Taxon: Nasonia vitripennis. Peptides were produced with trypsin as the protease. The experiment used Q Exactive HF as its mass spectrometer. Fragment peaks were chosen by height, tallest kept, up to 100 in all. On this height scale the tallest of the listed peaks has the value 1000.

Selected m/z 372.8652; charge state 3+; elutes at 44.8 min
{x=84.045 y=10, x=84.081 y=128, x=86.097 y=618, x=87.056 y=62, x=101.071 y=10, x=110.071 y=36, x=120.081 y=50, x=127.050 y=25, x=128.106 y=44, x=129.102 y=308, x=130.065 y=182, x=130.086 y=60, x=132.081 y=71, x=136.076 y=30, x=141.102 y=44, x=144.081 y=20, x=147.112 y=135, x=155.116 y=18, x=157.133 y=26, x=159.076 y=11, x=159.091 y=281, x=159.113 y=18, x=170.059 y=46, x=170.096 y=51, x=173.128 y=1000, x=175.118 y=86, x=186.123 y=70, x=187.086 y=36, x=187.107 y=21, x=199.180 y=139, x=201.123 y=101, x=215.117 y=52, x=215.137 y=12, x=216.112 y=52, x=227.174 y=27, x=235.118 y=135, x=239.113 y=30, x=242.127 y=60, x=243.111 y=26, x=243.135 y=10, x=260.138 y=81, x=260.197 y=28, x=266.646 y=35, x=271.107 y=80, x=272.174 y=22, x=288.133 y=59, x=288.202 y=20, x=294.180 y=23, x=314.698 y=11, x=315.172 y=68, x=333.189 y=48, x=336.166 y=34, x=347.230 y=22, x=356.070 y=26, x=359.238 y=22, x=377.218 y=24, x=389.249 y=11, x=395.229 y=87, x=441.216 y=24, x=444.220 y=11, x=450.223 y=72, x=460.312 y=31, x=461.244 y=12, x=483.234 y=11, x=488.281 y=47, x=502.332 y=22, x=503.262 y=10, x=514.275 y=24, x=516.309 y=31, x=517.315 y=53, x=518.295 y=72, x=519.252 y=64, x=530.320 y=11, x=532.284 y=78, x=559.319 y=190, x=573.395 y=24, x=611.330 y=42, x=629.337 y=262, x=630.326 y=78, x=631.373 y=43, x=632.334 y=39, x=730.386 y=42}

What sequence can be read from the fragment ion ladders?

The precursor's neutral mass is 1115.574 Da, given m/z 372.8652 and charge 3+.

y series, read from the C-terminus, beginning at water plus a proton (19.018):
y1 147.112: +128.094 = K
y2 294.180: +147.068 = F
y3 395.229: +101.049 = T
y4 532.284: +137.055 = H
y5 629.337: +97.053 = P
y6 730.386: +101.049 = T
Last y ion to whole peptide (MH+): 386.20 = a gap that this step does not resolve

Combined: [386.20 Da]TPHTFK. These steps give only the mass of each gap.

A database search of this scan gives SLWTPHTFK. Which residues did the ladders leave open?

Gap 386.20 -> SLW (386.195)
Whole peptide: calculated 1115.576 Da, measured 1115.574.

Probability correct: 99%
Fragment ions:
mz,ion
147.11,y1
294.18,y2
395.23,y3
532.28,y4
266.65,y4^2+
629.34,y5
315.17,y5^2+
730.39,y6
201.12,b2
129.10,y1-18
130.09,y1-17
377.22,y3-18
514.28,y4-18
611.33,y5-18
450.22,y7-17^2+
173.13,a2
235.12,int PH
239.11,int HT
260.14,int WT-28
288.13,int WT
336.17,int TPH
483.23,int PHTF
84.08,immonium K-17
86.10,immonium L/I
110.07,immonium H
120.08,immonium F
159.09,immonium W